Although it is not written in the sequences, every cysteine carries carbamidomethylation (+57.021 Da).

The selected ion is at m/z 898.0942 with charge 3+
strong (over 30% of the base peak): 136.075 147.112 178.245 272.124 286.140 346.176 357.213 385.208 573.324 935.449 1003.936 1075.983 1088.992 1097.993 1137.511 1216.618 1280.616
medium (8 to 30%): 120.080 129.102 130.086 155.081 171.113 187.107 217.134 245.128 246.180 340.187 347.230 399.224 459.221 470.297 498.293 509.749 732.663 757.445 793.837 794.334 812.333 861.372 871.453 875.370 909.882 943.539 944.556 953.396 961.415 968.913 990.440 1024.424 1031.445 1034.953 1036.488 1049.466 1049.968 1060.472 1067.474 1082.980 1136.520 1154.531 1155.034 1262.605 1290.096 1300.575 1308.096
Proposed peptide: IGDMLPTSSN[Ammonia-loss]SAYEHYSVAIPETVK
Estimated confidence: speculative
Not ruled out: none
Neutral mass: 2691.261 Da
Explained peaks:
mz,ion
286.140,b3
136.075,imm Y
573.324,y5
1003.936,b19++
147.112,y1
129.102,y1-H2O
1060.472,b20++
943.539,y9
399.224,internal LPTS
347.230,y3
875.370,b16++
757.445,y7
794.334,b15++ iso1
1290.096,y24++
909.882,b17-H2O++
171.113,b2
340.187,internal IPE
130.086,y1-NH3
246.180,y2
793.837,b15++

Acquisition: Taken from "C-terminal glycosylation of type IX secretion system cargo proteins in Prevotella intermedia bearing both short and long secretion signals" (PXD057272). This one is from Prevotella intermedia ATCC 25611 = DSM 20706. Digested with trypsin. These are HCD spectra acquired on Orbitrap Fusion Lumos.